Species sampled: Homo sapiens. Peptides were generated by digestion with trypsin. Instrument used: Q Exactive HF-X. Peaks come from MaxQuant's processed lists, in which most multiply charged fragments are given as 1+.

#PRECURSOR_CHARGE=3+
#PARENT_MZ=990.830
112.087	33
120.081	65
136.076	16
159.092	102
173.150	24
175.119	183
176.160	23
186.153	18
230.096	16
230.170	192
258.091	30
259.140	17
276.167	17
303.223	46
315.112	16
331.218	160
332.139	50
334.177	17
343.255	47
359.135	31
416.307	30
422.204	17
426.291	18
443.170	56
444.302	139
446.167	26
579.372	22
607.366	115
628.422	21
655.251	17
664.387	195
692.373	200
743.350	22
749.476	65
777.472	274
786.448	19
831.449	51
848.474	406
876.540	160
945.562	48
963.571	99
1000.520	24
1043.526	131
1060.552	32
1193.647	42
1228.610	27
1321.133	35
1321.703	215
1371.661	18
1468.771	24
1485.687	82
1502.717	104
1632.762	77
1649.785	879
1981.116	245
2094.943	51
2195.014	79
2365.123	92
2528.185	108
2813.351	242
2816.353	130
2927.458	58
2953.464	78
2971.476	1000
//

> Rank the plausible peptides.
#1 [TMT6plex]-TLYGIVSWGDFPC[Carbamidomethyl]GQPDRPGVYTR (0.99)

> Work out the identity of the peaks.
Imm-R-NH3 112.087, Imm-F 120.081, Imm-Y 136.076, Imm-W 159.092, y1 175.119, internal PC[Carbamidomethyl]-CO 230.096, whole tag 230.170, internal PC[Carbamidomethyl] 258.091, y2-NH3 259.140, y2 276.167, a1 303.223, internal PC[Carbamidomethyl]G 315.112, b1 331.218, internal LYG 334.177, internal WGD 359.135, a2 416.307, y3-NH3 422.204, b2-H2O 426.291, internal PC[Carbamidomethyl]GQ 443.170, b2 444.302, internal SWGD 446.167, a3 579.372, b3 607.366, internal PC[Carbamidomethyl]GQPD 655.251, b4 664.387, y6 692.373, y13-NH3 2+ 743.350, a5 749.476, b5 777.472, y7-NH3 831.449, y7 848.474, b6 876.540, b7-H2O 945.562, b7 963.571, y9-NH3 1043.526, y9 1060.552, y11-NH3 1228.610, b10 1321.703, b11 1468.771, y13-NH3 1485.687, y13 1502.717, y14-NH3 1632.762, y14 1649.785, y18 2094.943

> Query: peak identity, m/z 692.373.
The signal at m/z 692.373 is annotated y6: the last 6 residues (PGVYTR), charge 1+.

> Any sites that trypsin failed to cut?
No missed cleavages.

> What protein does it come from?
Kallikrein-13 (KLK13, Q9UKR3), residues 227 to 250.